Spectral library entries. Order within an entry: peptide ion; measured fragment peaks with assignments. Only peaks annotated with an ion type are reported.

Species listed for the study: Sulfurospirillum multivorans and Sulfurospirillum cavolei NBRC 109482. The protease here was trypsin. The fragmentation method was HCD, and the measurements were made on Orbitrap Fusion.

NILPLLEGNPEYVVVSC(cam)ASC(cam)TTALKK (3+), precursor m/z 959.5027
129.102 = 59 <y1-H2O>
136.076 = 98 <Y immonium>
183.149 = 126 <int(LP-CO)>
200.139 = 957 <a2>
211.144 = 194 <int(LP)>
228.134 = 1000 <b2>
275.208 = 69 <y2>
323.208 = 57 <b3-H2O>
324.228 = 126 <int(ILP)>
341.218 = 469 <b3>
453.271 = 100 <int(PLLE)>
624.336 = 155 <int(PLLEGN)>
846.098 = 139 <y23+++>
883.795 = 60 <y24+++>
908.489 = 106 <y8>
956.980 = 198 <y17++>
979.525 = 80 <y9>
1042.512 = 160 <y19++>
1107.033 = 180 <y20++>
1139.554 = 110 <y10>
1163.575 = 162 <y21++>
1220.118 = 48 <y22++>
1226.588 = 333 <y11>
1260.137 = 86 <y23-NH3++>
1268.644 = 712 <y23++>
1325.185 = 51 <y24++>
1325.655 = 234 <y12>
1424.725 = 156 <y13>
1523.793 = 75 <y14>
1912.952 = 72 <y17>
Probability: 99%

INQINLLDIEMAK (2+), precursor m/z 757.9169
129.102 = 298 <y1-H2O>
147.113 = 141 <y1>
200.139 = 99 <a2>
211.108 = 109 <b2-NH3>
215.139 = 89 <int(IE-CO)>
218.150 = 107 <y2>
228.134 = 445 <b2>
243.109 = 326 <int(NQ)>
243.134 = 83 <int(IE)>
339.166 = 258 <b3-NH3>
349.190 = 200 <y3>
356.193 = 784 <b3>
452.251 = 95 <b4-NH3>
469.277 = 99 <b4>
478.233 = 229 <y4>
591.318 = 234 <y5>
635.348 = 184 <y11-H2O++>
706.345 = 381 <y6>
819.429 = 546 <y7>
932.514 = 273 <y8>
1046.556 = 1000 <y9>
1159.640 = 470 <y10>
1270.673 = 87 <y11-NH3>
1287.701 = 164 <y11>
Probability: 99%

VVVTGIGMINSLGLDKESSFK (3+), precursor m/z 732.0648
129.102 = 62 <y1-H2O>
147.113 = 75 <y1>
171.149 = 1000 <a2>
173.129 = 94 <int(VT-CO)>
199.144 = 973 <b2>
201.124 = 157 <int(VT)>
228.135 = 66 <int(IN)>
240.135 = 114 <int(KE-H2O)>
258.145 = 74 <int(KE)>
277.155 = 66 <y2-NH3>
294.181 = 65 <y2>
298.213 = 124 <b3>
359.175 = 53 <int(MIN)>
371.229 = 53 <int(VTGI)>
468.246 = 106 <y4>
597.289 = 53 <y5>
662.843 = 75 <y12++>
719.385 = 114 <y13++>
725.385 = 108 <y6>
784.905 = 74 <y14++>
813.416 = 442 <y15++>
840.412 = 87 <y7>
869.958 = 106 <y16++>
898.469 = 334 <y17++>
940.486 = 58 <y18-NH3++>
948.993 = 387 <y18++>
998.527 = 313 <y19++>
1010.518 = 299 <y9>
1123.602 = 97 <y10>
1210.634 = 118 <y11>
1324.677 = 212 <y12>
1437.762 = 87 <y13>
Probability: 99%

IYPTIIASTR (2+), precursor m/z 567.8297
136.076 = 340 <Y immonium>
171.113 = 127 <int(PT-CO)>
175.119 = 39 <y1>
181.097 = 86 <int(PT-H2O)>
199.108 = 205 <int(PT)>
249.160 = 463 <a2>
277.155 = 108 <b2>
294.181 = 97 <int(PTI-H2O)>
312.192 = 90 <int(PTI)>
363.199 = 67 <y3>
420.751 = 23 <y8-H2O++>
425.276 = 38 <int(PTII)>
429.756 = 484 <y8++>
434.236 = 236 <y4>
511.288 = 36 <y9++>
547.321 = 410 <y5>
660.405 = 420 <y6>
743.443 = 20 <y7-H2O>
761.453 = 343 <y7>
772.456 = 26 <b7>
840.496 = 45 <y8-H2O>
858.506 = 1000 <y8>
1021.570 = 22 <y9>
Probability: 99%

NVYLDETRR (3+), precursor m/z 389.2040
136.076 = 1000 <Y immonium>
175.119 = 394 <y1>
186.124 = 654 <a2>
197.092 = 91 <b2-NH3>
214.119 = 69 <b2>
216.638 = 262 <y3++>
272.154 = 88 <y4-H2O++>
281.159 = 441 <y4++>
338.673 = 315 <y5++>
395.215 = 706 <y6++>
415.242 = 70 <y3-NH3>
468.233 = 51 <y7-NH3++>
476.747 = 717 <y7++>
526.281 = 65 <y8++>
544.285 = 94 <y4-NH3>
561.310 = 39 <y4>
659.312 = 266 <y5-NH3>
676.338 = 71 <y5>
772.396 = 102 <y6-NH3>
Probability: 99%